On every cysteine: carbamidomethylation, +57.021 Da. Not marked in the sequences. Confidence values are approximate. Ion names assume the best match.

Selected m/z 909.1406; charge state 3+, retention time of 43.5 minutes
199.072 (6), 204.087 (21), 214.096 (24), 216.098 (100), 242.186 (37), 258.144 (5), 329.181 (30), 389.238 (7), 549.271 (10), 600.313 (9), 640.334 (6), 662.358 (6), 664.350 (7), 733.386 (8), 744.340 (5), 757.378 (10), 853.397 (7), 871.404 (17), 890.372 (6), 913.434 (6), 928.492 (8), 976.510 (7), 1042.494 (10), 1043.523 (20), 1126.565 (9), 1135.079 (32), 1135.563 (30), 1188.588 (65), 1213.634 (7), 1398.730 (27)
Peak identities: {"b2-17": 199.072, "b2": 216.098, "int(LK)": 242.186, "y2-18": 258.144, "b3": 329.181, "y3": 389.238, "y4": 549.271, "y5": 662.358, "b12^2+": 664.350, "y6": 733.386, "y8": 976.510, "y20-17^2+": 1126.565, "y20^2+": 1135.079, "y10": 1188.588, "b11": 1213.634, "y12": 1398.730}
ID: SQLKPTATEEKNPLPDKDAICLEK 90%
PTMs: only the fixed ones | Chemical formula: C117H197N31O41S | Bonds covered: 11 of 23 | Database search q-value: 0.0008 | Protein: Thymosin beta (DPMN_113171, A0A9D4KH13) | Neutral mass: 2724.400 Da

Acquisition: Species: Dreissena polymorpha. Cleaved with trypsin. Mass spectrometer used: Q Exactive HF.